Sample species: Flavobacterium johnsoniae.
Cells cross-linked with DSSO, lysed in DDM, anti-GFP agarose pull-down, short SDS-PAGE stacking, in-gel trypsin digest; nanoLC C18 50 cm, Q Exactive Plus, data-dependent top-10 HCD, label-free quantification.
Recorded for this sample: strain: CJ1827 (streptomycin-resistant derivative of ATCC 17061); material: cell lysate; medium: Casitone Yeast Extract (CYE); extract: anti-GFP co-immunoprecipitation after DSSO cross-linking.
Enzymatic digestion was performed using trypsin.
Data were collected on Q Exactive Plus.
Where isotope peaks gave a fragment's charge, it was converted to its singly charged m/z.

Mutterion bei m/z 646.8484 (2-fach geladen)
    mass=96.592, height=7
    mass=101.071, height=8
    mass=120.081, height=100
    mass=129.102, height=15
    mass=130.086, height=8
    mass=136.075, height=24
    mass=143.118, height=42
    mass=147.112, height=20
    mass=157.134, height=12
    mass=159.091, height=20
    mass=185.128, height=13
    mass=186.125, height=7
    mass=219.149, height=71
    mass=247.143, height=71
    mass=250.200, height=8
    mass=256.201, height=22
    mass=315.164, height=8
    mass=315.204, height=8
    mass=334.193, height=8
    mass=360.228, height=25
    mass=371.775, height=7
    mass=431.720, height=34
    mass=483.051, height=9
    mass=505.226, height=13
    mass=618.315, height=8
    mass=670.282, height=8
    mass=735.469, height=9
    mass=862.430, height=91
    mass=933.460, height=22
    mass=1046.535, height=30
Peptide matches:
1. FVLAPFIDENK 99%
Modifications: none
Formula: C62H93N13O17
Intensity explained: 73%
From protein: SSD domain-containing protein (SAMN05444388_111102, A0A1M5TET7)
Position in protein: 128-138
Protein's organism: Flavobacterium johnsoniae
Precursor neutral mass: 1291.682 Da
Stretches of unproven order: F1-V2, P5-F6, D8-N10
Annotated peaks:
| m/z | ion |
|---|---|
| 147.112 | y1 |
| 505.226 | y4 |
| 618.315 | y5 |
| 862.430 | y7 |
| 431.720 | y7++ |
| 933.460 | y8 |
| 1046.535 | y9 |
| 247.143 | b2 |
| 360.228 | b3 |
| 129.102 | y1-H2O |
| 130.086 | y1-NH3 |
| 219.149 | a2 |
| 157.134 | int. LA-CO |
| 185.128 | int. LA |
| 120.081 | imm F |